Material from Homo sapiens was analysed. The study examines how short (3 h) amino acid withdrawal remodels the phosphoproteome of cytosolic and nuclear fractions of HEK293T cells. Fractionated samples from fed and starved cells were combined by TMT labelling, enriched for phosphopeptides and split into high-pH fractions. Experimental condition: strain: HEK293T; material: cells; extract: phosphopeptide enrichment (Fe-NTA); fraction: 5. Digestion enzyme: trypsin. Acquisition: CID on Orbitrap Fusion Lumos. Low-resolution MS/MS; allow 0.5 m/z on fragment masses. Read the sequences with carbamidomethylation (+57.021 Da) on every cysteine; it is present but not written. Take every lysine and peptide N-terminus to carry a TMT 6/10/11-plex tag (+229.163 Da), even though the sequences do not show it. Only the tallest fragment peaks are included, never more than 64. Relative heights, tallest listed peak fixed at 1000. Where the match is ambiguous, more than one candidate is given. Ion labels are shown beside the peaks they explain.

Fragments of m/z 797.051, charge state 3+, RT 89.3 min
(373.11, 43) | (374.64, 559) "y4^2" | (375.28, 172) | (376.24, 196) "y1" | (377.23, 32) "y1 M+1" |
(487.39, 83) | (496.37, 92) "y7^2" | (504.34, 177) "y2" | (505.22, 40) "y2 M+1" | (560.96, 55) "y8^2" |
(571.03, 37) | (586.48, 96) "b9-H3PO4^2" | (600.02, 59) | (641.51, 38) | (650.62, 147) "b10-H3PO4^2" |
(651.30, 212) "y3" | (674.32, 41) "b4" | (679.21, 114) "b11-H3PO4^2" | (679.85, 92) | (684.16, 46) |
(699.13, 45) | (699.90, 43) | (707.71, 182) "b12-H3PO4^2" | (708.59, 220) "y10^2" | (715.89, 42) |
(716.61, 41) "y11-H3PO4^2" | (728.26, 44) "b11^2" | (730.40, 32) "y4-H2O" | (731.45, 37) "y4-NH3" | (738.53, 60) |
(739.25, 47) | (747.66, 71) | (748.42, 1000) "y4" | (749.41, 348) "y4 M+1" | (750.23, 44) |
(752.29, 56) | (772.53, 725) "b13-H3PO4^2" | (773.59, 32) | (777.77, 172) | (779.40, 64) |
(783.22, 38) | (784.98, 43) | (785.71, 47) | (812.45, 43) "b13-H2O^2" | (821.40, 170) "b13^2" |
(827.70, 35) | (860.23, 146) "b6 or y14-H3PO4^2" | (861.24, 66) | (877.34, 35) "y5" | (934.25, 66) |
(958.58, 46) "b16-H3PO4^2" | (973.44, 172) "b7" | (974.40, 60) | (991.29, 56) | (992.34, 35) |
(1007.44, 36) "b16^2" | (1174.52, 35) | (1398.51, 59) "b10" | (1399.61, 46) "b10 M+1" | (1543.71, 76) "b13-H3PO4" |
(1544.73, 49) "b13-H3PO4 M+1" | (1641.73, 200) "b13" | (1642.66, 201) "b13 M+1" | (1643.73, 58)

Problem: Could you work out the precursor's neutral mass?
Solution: In daltons, 2388.131, from (m/z − 1.00728) × 3.

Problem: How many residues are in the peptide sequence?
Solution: The peptide has 17 residues.

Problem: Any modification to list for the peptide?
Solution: Yes, the peptide bears phosphorylation on S8.

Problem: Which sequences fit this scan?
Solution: PMDTSVLS[Phospho]EEGGEPFQK
Probability: 95%

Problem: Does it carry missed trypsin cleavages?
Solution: No site was missed.

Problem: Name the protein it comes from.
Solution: TP53-binding protein 1 (TP53BP1, Q12888), residues 391 to 407.